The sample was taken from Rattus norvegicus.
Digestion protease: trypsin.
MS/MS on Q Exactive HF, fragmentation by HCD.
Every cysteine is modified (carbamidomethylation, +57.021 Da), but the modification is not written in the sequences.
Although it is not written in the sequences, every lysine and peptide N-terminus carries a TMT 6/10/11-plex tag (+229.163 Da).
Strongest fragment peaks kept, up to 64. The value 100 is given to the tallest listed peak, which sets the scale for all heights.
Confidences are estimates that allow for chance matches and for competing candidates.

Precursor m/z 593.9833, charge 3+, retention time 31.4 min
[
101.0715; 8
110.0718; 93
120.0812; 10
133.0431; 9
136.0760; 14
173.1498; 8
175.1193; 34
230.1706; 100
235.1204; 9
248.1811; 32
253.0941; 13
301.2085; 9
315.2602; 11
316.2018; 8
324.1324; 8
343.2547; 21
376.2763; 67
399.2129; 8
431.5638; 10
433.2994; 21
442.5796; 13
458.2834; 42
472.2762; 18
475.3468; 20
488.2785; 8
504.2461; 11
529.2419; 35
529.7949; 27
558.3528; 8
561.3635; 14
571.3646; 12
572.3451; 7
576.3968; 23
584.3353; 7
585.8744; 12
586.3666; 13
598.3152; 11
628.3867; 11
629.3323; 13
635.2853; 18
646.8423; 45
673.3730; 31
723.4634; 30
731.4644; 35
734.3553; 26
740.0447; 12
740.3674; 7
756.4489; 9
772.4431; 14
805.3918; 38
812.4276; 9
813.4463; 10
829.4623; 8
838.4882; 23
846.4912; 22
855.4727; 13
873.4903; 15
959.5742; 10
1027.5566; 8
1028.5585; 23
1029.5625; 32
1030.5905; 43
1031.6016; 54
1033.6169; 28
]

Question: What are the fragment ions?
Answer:
230.17: whole tag
110.07: immonium H
376.28: y1+
805.39: b5+
529.24: b7++
1029.56: y7-NH3+
723.46: y4+
734.36: b4+
576.40: y3+
838.49: y5+
475.35: y2+
635.29: b3+
504.25: b2+
120.08: immonium F
133.04: immonium C(cam)
324.13: internal-AHD
488.28: y6++

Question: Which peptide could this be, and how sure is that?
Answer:
1. NCMVAHDFTVK 99%